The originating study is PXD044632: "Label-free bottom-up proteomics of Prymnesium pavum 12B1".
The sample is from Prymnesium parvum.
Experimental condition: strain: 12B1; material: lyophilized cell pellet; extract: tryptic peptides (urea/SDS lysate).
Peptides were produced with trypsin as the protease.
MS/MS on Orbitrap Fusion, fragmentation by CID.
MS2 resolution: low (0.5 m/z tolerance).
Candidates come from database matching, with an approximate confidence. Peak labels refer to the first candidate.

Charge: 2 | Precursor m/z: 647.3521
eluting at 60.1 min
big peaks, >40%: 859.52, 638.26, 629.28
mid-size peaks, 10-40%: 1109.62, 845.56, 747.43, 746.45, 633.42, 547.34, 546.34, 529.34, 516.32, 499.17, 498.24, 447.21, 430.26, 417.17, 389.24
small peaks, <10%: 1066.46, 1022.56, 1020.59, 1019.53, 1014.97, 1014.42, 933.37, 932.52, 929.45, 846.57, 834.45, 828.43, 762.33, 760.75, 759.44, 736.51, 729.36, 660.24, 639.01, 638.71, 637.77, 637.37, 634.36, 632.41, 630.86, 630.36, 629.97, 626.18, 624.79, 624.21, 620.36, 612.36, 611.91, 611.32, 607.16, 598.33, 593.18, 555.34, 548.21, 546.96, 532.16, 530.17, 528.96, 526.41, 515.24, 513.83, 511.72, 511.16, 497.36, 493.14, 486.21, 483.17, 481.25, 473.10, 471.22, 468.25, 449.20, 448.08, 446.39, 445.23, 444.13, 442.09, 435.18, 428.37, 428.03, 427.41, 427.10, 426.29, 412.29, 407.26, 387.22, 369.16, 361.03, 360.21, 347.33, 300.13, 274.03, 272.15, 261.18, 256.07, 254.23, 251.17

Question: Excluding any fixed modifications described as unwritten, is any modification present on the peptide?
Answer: None.

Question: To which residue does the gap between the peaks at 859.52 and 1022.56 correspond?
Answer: The residue mass of tyrosine (Y) is 163.06, which matches the gap of 163.04.

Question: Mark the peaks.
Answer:
347.33	y(3) +SLK
859.52	y(8)
430.26	y(8)²⁺
1022.56	y(9) +Y
1109.62	y(10) +S
272.15	b(3) +LAS
435.18	b(4) +Y
532.16	b(5) +P
660.24	b(6) +Q
516.32	y(5)-NH3
546.34	y(10)-H2O²⁺
254.23	b(3)-H2O
417.17	b(4)-H2O
929.45	b(9)-H2O
407.26	a(4)
638.26	precursor-H2O²⁺

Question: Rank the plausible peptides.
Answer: LASYPQTSVSLK (high, 85%) / LASYPQSTVSLK (very low, 15%)
The peaks leave doubt about the order of one residue pair.

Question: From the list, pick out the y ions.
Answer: y3, y8, y9 and y10.